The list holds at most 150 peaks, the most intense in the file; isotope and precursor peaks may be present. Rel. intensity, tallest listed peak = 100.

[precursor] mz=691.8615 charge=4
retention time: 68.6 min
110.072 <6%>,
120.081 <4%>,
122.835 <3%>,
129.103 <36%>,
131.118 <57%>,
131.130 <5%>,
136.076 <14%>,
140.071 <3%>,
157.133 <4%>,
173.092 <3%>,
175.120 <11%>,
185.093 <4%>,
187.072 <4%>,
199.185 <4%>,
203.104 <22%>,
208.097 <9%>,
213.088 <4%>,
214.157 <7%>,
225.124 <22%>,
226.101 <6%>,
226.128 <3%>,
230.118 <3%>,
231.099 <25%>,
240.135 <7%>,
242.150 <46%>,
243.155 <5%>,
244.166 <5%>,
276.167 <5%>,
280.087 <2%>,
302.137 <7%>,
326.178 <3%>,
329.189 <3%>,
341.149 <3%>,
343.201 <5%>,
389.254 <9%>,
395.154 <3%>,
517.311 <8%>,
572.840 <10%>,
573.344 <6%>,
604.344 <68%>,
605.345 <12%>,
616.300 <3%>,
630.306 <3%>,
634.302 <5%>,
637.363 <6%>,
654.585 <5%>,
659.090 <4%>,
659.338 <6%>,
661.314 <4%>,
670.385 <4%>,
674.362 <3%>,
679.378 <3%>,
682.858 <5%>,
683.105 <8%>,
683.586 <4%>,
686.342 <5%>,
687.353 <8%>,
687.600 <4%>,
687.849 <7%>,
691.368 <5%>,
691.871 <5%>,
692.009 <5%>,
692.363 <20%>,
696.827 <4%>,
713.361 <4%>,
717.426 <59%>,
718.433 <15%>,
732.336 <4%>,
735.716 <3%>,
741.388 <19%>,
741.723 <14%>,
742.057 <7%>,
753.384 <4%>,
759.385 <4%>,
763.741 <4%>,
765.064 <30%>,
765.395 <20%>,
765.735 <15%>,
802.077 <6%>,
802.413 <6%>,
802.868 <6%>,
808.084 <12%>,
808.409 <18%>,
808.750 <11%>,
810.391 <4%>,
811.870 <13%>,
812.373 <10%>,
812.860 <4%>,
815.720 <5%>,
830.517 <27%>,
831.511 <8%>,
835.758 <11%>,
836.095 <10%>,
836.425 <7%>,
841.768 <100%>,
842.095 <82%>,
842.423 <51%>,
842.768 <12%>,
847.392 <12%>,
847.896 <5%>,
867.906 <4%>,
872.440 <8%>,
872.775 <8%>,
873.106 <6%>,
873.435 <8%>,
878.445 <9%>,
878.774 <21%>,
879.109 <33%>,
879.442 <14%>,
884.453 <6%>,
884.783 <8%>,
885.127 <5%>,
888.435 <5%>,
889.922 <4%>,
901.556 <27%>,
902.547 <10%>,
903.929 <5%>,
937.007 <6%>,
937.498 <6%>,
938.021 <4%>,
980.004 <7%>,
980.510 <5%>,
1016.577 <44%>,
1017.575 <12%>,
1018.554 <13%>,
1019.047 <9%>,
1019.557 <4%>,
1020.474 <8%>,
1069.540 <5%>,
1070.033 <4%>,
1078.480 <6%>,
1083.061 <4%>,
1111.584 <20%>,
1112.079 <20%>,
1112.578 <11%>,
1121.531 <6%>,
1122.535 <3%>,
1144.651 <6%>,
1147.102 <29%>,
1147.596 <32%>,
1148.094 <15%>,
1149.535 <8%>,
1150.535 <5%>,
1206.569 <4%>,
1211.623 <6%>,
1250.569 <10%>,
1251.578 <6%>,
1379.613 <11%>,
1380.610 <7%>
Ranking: {"LQTEAGEYSRQVEEKDALISQLTR": "99%"}
Mods: none
Molecular formula: C117H194N34O43
Calculated monoisotopic mass: 2763.4039 Da
Precursor error: +4.7 ppm
Share of listed intensity explained: 60%
Backbone bonds with an ion: 19 of 23
Species: Pogona vitticeps
Labelled peaks: y(1) +R 175.12 | y(2) +T 276.17 | y(3) +L 389.25 | y(4) +Q 517.31 | y(5) +S 604.34 | y(6) +I 717.43 | y(7) +L 830.52 | y(8) +A 901.56 | y(9) +D 1016.58 | y(10)^2 +K 572.84 | y(11)^2 +E 637.36 | y(16)^2 937.01 | y(17)^2 +Y 1018.55 | y(17)^3 679.38 | y(18)^2 +E 1083.06 | y(19)^2 +G 1111.58 | y(19)^3 741.39 | y(20)^2 +A 1147.10 | y(20)^3 765.06 | y(21)^2 +E 1211.62 | y(21)^3 808.08 | y(22)^3 +T 841.77 | y(23)^3 +Q 884.45 | b(2) +LQ 242.15 | b(3) +T 343.20 | b(2)-NH3 225.12 | b(3)-NH3 326.18 | a(2) 214.16 | precursor-H2O^4 687.35 | precursor-NH3^4 687.60 | internal GE 187.07 | internal TE-CO 203.10 | internal TE-H2O 213.09 | internal TE 231.10 | internal TEA 302.14 | imm Y 136.08 | b(2)-NH3 isotope 226.13 | b(2) isotope 243.16 | y(10)^2 isotope 573.34 | y(5) isotope 605.35 | precursor-NH3^4 isotope 687.85 | y(6) isotope 718.43 | y(19)^3 isotope 741.72 | y(19)^3 2nd isotope 742.06 | y(20)^3 isotope 765.40 | y(20)^3 2nd isotope 765.74 | y(22)^3 isotope 842.10 | y(22)^3 2nd isotope 842.42 | y(23)^3 isotope 884.78 | y(9) isotope 1017.58 | y(17)^2 isotope 1019.05 | y(17)^2 2nd isotope 1019.56 | y(19)^2 isotope 1112.08 | y(19)^2 2nd isotope 1112.58 | y(20)^2 isotope 1147.60 | y(20)^2 2nd isotope 1148.09

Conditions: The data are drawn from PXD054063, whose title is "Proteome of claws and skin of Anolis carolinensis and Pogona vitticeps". Organisms in this study: Anolis carolinensis and Pogona vitticeps. The study tests whether genes linked to claws (hair keratin homologs and epidermal differentiation complex genes EDYM1 and EDCCs) are expressed as proteins in lizard claws. Claws or claw-bearing toes and skin of the green anole and bearded dragon were compared by shotgun proteomics. Conditions of this sample: material: back skin. Digested with trypsin. MS/MS on Orbitrap Exploris 480, fragmentation by HCD.